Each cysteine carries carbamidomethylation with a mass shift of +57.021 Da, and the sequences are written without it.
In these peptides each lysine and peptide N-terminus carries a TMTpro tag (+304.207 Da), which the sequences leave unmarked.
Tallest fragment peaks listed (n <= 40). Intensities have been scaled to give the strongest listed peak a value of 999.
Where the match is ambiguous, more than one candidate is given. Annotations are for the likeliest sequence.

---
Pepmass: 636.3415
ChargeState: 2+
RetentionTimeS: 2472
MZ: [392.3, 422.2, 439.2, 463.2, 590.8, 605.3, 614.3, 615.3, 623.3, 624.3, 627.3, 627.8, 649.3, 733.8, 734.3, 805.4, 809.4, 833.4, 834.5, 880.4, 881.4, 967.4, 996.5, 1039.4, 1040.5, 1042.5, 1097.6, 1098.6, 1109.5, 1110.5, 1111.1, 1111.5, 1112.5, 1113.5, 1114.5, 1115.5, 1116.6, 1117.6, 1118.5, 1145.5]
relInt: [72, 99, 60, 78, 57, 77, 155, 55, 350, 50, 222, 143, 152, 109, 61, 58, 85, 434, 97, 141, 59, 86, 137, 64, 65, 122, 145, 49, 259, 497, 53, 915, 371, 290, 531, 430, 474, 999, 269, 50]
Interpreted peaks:
* 439.2 = y3
* 649.3 = y5
* 809.4 = y6
* 880.4 = y7
* 392.3 = b1
* 463.2 = b2
* 623.3 = b3
* 833.4 = b5
* 996.5 = b6
* 1097.6 = b7
* 422.2 = y3-NH3
* 605.3 = b3-H2O
* 805.4 = a5
* 627.3 = precursor-H2O^2
* 624.3 = b3 isotope
* 834.5 = b5 isotope
* 881.4 = y7 isotope
* 1098.6 = b7 isotope
Candidates, best first:
#1 SACPIYTR	0.99
Mods: only the fixed ones | Elemental formula: C49[13C]7H91N13[15N]2O16S | Precursor error: +1.6 ppm | Share of listed intensity explained: 28% | Bond coverage: 6 of 7 | Protein's organism: Macaca mulatta

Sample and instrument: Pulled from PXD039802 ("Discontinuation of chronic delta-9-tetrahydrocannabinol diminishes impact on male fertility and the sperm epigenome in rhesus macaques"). The analysed material came from Macaca mulatta. Sample conditions: run type: fraction series; material: seminal fluid; mixed conditions: pre-THC, moderate THC, heavy THC and post-discontinuation samples plus pooled reference. Protease: trypsin. Instrument of acquisition: Orbitrap Fusion. Low-resolution MS/MS; allow 0.5 m/z on fragment masses.